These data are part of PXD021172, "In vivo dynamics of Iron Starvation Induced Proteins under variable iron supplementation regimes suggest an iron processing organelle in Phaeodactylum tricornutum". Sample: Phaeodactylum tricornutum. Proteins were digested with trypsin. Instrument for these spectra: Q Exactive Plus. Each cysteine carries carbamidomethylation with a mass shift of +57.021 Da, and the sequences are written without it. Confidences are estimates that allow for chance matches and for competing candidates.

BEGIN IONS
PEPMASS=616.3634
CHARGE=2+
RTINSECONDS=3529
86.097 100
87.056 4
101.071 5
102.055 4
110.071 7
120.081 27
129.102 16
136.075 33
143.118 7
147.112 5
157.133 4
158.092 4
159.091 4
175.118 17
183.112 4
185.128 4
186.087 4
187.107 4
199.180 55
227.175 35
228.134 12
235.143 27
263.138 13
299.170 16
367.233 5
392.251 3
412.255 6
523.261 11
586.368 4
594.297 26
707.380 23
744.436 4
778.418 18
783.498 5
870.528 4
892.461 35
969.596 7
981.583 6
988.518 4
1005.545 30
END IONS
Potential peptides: {"LIINALASNFR": "99%"}
Precursor mass error: +3.1 ppm | Backbone bonds with an ion: 7 of 10 | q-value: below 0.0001 | Organism: Phaeodactylum tricornutum | Measured neutral mass: 1230.712 Da | Order not shown by the fragments: S8-F10
Assignments: imm. L/I 86.097, a2+ 199.180, y8+ 892.461, b2+ 227.175, y9+ 1005.545, imm. F 120.081, y5+ 594.297, y6+ 707.380, y7+ 778.418, y1+ 175.118, internal-INA 299.170, internal-IN 228.134, y4+ 523.261, internal-IINA 412.255, imm. N 87.056, internal-AL-CO 157.133, y1-NH3+ 158.092, internal-NA 186.087, internal-AL 185.128, y9-NH3+ 988.518